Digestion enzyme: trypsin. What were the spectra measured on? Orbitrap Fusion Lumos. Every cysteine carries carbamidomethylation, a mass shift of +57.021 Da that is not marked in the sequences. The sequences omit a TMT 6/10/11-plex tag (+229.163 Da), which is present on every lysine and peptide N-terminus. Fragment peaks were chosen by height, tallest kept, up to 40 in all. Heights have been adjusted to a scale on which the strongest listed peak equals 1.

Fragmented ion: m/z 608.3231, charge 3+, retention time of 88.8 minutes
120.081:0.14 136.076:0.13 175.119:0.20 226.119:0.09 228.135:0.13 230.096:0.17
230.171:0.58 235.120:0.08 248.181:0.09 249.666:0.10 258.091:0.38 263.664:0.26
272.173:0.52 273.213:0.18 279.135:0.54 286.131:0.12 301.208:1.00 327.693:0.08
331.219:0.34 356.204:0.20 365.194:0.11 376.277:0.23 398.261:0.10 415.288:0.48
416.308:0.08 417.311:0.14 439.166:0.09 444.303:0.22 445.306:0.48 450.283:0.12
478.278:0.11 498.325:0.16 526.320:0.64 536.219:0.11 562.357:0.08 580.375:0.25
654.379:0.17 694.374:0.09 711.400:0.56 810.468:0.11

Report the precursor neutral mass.
Evaluating 3 × (m/z − 1.00728) gives 1821.947 Da.

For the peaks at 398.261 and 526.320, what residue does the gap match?
The difference is 128.059, which corresponds to glutamine (Q), residue mass 128.059.

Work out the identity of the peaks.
{"immonium Y": 136.076, "internal PQ": 226.119, "internal LN": 228.135, "internal PC-CO": 230.096, "cleaved tag": 230.171, "internal HP": 235.120, "internal PC": 258.091, "a1": 273.213, "y2": 279.135, "b1": 301.208, "internal NLH": 365.194, "b2": 398.261, "y3": 439.166, "internal LNLH": 478.278, "a3": 498.325, "b3": 526.320, "y4": 536.219, "b4": 654.379, "b5-NH3": 694.374, "b5": 711.400, "b6": 810.468}

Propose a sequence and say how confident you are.
1. APQQGVLNLHPCPY (99%)

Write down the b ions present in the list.
b1, b2, b3, b4, b5 and b6.